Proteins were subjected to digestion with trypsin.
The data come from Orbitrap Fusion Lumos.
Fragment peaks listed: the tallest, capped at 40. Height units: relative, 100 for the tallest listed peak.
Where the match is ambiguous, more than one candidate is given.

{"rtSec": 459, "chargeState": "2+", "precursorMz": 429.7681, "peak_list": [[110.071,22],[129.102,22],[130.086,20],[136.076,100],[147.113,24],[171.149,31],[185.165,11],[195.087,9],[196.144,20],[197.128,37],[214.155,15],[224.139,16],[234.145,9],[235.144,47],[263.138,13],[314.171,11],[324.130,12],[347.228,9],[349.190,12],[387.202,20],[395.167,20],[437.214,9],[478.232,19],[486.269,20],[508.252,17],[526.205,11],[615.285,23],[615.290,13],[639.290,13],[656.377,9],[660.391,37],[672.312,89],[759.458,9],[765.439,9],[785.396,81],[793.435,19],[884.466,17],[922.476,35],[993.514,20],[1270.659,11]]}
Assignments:
| m/z | ion |
|---|---|
| 129.102 | y1-H2O |
| 130.086 | y1-NH3 |
| 147.113 | y1 |
| 171.149 | a2 |
| 234.145 | y2 |
| 347.228 | y3 |
| 660.391 | y6 |
| 759.458 | y7 |
Candidate: VVAEILSK - 90%
Modified residues: none
Formula: C39H71N9O12
Mass error: -0.7 ppm
Matched intensity: 17%
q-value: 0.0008
Observed mass: 857.522 Da
Residues whose order the peaks leave open: A3-I5